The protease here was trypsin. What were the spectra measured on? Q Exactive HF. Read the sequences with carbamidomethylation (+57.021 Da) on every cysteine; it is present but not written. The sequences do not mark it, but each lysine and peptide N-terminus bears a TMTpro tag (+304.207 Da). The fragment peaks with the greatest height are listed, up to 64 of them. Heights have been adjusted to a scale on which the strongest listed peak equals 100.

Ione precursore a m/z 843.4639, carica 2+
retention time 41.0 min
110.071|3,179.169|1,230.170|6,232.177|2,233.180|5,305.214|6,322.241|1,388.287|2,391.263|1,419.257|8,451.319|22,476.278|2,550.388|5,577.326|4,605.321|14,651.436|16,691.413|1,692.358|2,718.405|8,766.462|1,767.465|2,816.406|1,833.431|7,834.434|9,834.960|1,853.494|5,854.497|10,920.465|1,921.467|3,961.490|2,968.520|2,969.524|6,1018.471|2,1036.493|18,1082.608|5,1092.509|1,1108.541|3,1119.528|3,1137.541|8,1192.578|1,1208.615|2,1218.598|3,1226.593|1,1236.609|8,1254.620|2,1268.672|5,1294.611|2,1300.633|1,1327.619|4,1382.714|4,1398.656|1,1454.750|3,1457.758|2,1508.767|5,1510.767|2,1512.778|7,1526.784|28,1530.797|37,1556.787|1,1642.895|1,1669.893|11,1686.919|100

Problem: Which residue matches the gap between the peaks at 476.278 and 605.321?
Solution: The observed gap, 129.043, agrees with the residue mass of glutamate (E), 129.043.

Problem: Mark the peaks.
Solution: y_1 451.319, y_2 550.388, y_3 651.436, y_4 766.462, y_5 853.494, y_6 968.520, b_1 419.257, b_2 476.278, b_3 605.321, b_4 718.405, b_5 833.431, b_6 920.465, b_5-NH3 816.406, b_7-NH3 1018.471, a_1 391.263, a_3 577.326, intact tag 305.214

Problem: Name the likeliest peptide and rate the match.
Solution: NGEIDSDTVK, 99%

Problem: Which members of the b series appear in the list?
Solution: b1, b2, b3, b4, b5 and b6.